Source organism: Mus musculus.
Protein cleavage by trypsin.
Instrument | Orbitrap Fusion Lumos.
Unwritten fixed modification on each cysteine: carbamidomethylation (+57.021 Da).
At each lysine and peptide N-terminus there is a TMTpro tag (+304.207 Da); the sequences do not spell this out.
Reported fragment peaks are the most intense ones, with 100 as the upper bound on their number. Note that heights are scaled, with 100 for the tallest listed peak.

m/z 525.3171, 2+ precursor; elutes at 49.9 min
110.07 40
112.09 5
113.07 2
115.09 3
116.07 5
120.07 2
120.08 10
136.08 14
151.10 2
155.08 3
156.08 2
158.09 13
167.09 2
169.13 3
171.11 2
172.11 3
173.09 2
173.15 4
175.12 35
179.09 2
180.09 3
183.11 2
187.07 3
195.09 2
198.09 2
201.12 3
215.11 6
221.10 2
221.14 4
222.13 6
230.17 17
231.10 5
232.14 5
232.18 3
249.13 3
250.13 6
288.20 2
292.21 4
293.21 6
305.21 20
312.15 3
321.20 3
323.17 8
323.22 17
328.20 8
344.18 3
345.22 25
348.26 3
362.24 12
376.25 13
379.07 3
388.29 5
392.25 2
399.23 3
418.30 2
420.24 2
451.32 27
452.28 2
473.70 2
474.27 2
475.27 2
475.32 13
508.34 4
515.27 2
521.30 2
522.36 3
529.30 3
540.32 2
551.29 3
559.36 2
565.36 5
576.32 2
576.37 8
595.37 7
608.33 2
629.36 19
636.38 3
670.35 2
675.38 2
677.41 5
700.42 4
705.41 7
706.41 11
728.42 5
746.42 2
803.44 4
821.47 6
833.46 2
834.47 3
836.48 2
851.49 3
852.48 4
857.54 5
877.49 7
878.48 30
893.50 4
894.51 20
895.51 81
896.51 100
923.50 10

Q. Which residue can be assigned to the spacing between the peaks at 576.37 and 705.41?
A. They sit 129.04 apart, and that matches glutamate (E) (residue mass 129.04).

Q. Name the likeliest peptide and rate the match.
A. AVTELGR, probability 0.95

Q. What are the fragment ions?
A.
imm. R-NH3	112.09
y1-NH3	158.09
y1	175.12
y2-NH3	215.11
y2	232.14
cleaved tag	305.21
y3-NH3	328.20
y3	345.22
a1	348.26
b1	376.25
y4	474.27
b2	475.32
b3	576.37
a4	677.41
b4	705.41

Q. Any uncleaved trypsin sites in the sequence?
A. No, none.

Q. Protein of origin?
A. H-2 class II histocompatibility antigen, A-D beta chain (H2-Ab1, P01921), residues 76 to 82 (not unique: other genes encoding it, 23).

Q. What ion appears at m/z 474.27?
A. m/z 474.27 is identified as y4, representing the last 4 residues (ELGR), charge 1+.

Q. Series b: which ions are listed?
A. b1, b2, b3 and b4.